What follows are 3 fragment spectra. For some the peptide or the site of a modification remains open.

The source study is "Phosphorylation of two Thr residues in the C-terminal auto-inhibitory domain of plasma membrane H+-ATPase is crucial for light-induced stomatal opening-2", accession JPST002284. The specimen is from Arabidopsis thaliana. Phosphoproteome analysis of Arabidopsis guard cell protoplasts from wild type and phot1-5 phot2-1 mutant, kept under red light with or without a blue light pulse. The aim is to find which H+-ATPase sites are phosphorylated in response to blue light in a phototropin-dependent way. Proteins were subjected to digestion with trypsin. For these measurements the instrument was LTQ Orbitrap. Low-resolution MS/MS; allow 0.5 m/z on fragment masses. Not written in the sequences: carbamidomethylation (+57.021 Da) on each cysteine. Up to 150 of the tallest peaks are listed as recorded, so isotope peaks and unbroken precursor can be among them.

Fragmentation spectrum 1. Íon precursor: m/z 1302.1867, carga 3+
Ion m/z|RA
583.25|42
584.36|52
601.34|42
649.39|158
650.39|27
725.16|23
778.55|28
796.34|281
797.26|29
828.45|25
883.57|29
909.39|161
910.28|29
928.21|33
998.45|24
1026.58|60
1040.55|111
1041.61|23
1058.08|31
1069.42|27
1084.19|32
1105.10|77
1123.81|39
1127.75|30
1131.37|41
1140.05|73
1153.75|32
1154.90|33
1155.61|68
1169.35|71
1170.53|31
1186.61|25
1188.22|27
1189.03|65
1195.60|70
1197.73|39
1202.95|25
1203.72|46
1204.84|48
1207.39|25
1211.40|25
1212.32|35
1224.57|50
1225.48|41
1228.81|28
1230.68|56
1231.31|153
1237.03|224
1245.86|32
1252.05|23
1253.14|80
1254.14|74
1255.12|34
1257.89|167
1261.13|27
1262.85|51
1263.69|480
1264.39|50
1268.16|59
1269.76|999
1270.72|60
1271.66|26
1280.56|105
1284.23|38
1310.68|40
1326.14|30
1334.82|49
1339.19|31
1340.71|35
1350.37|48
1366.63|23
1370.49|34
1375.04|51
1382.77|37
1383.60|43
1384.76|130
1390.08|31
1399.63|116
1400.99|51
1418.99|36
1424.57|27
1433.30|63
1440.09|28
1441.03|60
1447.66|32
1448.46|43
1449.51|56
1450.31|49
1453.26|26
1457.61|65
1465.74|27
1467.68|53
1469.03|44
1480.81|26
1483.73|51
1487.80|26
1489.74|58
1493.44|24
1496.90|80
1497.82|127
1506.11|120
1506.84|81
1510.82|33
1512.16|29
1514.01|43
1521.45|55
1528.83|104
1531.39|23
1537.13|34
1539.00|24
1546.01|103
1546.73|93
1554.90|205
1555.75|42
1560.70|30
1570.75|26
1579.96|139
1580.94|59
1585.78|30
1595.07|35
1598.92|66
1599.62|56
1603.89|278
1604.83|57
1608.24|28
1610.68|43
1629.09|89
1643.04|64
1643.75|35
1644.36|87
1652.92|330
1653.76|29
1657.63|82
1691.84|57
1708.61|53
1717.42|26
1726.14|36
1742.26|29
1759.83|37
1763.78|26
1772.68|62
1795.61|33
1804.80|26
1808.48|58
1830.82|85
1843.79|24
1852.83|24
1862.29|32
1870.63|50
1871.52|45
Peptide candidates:
- EVDQEPSGEGVTRVDGS[+79.9663]ES[+79.9663]EEETEEMIFGSSEAAK (80%)
- EVDQEPSGEGVT[+79.9663]RVDGSES[+79.9663]EEETEEMIFGSSEAAK (5%)
- anything else (15%)
The site of the modification is ambiguous.
Peak labels (best match): 649.39: y(7), 796.34: y(8), 909.39: y(9), 1040.55: y(10), 1399.63: y(13), 1528.83: y(14), 1652.92: y(30)++, 601.34: b(5), 1384.76: b(13), 1483.73: b(14), 1629.09: b(28)++, 1280.56: y(12)-H2O, 1140.05: b(21)-H3PO4++, 1506.11: b(27)-H3PO4++, 1546.01: b(27)-H2O++, 1579.96: b(28)-H3PO4++, 1608.24: b(29)-H3PO4++, 1759.83: b(32)-H3PO4++, 1830.82: b(34)-H3PO4++, 1554.90: b(27)++ or y(29)-H3PO4++, 1603.89: y(30)-H3PO4++ or y(29)++, 1657.63: y(15) or b(29)++, 1269.76: prec-H3PO4+++, 650.39: y(7) iso1, 797.26: y(8) iso1, 910.28: y(9) iso1, 1041.61: y(10) iso1

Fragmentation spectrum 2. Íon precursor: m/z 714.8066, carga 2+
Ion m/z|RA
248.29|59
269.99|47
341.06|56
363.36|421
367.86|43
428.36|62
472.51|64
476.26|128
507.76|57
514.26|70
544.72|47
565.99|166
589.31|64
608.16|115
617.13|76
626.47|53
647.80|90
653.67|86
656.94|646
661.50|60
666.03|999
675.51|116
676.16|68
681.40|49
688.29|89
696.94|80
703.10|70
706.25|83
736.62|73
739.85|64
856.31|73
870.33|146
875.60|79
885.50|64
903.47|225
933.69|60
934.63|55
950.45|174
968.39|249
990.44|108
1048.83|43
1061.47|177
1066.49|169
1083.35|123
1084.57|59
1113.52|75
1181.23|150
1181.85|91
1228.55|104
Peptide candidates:
- SLS[+79.9663]ASS[+79.9663]FLIDTK (80%)
- S[+79.9663]LSASS[+79.9663]FLIDTK (15%)
The site of the modification is ambiguous.
Peak labels (best match): 248.29: y(2), 363.36: y(3), 476.26: y(4), 589.31: y(5), 736.62: y(6), 903.47: y(7), 990.44: y(8), 1061.47: y(9), 1228.55: y(10), 1066.49: b(9), 885.50: y(7)-H2O, 565.99: y(10)-H3PO4++, 269.99: b(3)-H3PO4, 341.06: b(4)-H3PO4, 428.36: b(5)-H3PO4, 968.39: b(9)-H3PO4, 1083.35: b(10)-H3PO4, 666.03: prec-H3PO4++

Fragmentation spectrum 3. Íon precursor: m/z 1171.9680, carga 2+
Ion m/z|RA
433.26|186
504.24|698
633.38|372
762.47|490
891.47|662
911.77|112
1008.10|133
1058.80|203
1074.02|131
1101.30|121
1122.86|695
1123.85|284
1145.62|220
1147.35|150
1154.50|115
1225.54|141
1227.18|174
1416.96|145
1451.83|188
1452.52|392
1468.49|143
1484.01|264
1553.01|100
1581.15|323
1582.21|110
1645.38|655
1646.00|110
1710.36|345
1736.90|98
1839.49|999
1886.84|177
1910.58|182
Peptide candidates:
- [+42.0106]-SLTLLQGYS[+79.9663]S[+79.9663]AEEEEAEER (40%)
- [+42.0106]-S[+79.9663]LTLLQGYS[+79.9663]SAEEEEAEER (15%)
- [+42.0106]-SLT[+79.9663]LLQGYS[+79.9663]SAEEEEAEER (10%)
- [+42.0106]-S[+79.9663]LTLLQGYSS[+79.9663]AEEEEAEER (10%)
- anything else (25%)
The site of the modification is ambiguous.
Peak labels (best match): 433.26: y(3), 504.24: y(4), 633.38: y(5), 762.47: y(6), 891.47: y(7), 1645.38: y(13), 1886.84: y(15), 1452.52: b(12), 1710.36: b(14), 1839.49: b(15), 1910.58: b(16), 1058.80: y(18)-H3PO4++, 1154.50: b(10)-H3PO4, 1225.54: b(11)-H3PO4, 1122.86: prec-H3PO4++